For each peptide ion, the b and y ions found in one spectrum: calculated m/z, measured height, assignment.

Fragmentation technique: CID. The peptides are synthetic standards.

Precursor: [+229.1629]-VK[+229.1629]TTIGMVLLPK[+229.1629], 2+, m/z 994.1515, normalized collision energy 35
329.239;1 [b1]
376.276;12 [y1]
473.328;100 [y2]
529.852;9 [b6^2]
586.413;15 [y3]
595.373;25 [b7^2]
644.907;26 [b8^2]
686.497;10 [b2]
699.497;10 [y4]
701.449;42 [b9^2]
757.991;12 [b10^2]
787.544;5 [b3]
798.565;5 [y5]
806.517;1 [b11^2]
830.036;8 [y11^2]
888.592;9 [b4]
929.606;10 [y6]
986.627;2 [y7]
1001.676;9 [b5]
1058.697;8 [b6]
1099.711;3 [y8]
1189.738;14 [b7]
1200.759;4 [y9]
1288.806;23 [b8]
1301.806;4 [y10]
1401.890;50 [b9]
1514.974;75 [b10]
1659.064;3 [y11]

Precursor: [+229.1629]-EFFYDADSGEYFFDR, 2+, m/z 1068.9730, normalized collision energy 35
359.213;12 [b1]
437.214;2 [y3]
506.281;17 [b2]
584.283;3 [y4]
653.350;22 [b3]
747.346;22 [y5]
816.413;13 [b4]
876.389;2 [y6]
931.440;94 [b5]
933.410;9 [y7]
1002.477;14 [b6]
1020.442;100 [y8]
1117.504;75 [b7]
1135.469;9 [y9]
1204.536;5 [b8]
1206.506;74 [y10]
1261.557;3 [b9]
1321.533;16 [y11]
1390.600;18 [b10]
1484.596;15 [y12]
1553.663;6 [b11]
1631.665;10 [y13]
1700.732;4 [b12]
1778.733;12 [y14]
1847.800;1 [b13]
1962.827;15 [b14]

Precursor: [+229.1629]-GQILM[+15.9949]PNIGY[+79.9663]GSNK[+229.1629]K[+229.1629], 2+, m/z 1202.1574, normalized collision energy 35
376.276;5 [y1]
415.250;4 [b2]
528.334;8 [b3]
641.418;13 [b4]
733.534;2 [y2]
759.908;2 [y9^2]
788.454;14 [b5]
808.434;1 [y10^2]
847.577;3 [y3]
938.494;2 [y12^2]
991.630;4 [y5]
999.549;3 [b7]
1014.523;2 [b14^2]
1059.065;6 [y14^2]
1112.634;13 [b8]
1169.655;100 [b9]
1234.660;1 [y6]
1291.681;6 [y7]
1404.765;2 [y8]
1412.685;1 [b10]
1518.808;5 [y9]
1615.861;19 [y10]
1670.781;1 [b13]
1762.896;1 [y11]
1875.980;2 [y12]

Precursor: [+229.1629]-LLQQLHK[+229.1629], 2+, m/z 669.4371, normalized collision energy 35
343.254;50 [b1]
376.276;79 [y1]
456.338;43 [b2]
498.314;14 [y6^2]
513.335;100 [y2]
584.397;57 [b3]
626.419;50 [y3]
712.456;71 [b4]
754.477;29 [y4]
825.540;86 [b5]
882.536;36 [y5]
962.598;50 [b6]
995.620;64 [y6]

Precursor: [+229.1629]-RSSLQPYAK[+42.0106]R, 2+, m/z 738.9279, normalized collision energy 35
345.224;12 [y2]
386.271;27 [b1]
401.243;8 [b5^2]
416.262;6 [y3]
449.769;9 [b6^2]
473.303;5 [b2]
502.780;15 [y8^2]
531.301;19 [b7^2]
546.296;2 [y9^2]
560.335;6 [b3]
566.819;12 [b8^2]
579.325;4 [y4]
651.872;100 [b9^2]
673.419;18 [b4]
676.378;53 [y5]
801.478;69 [b5]
804.436;10 [y6]
898.531;2 [b6]
917.520;14 [y7]
1004.552;23 [y8]
1061.594;17 [b7]
1091.584;80 [y9]
1132.631;29 [b8]
1302.737;58 [b9]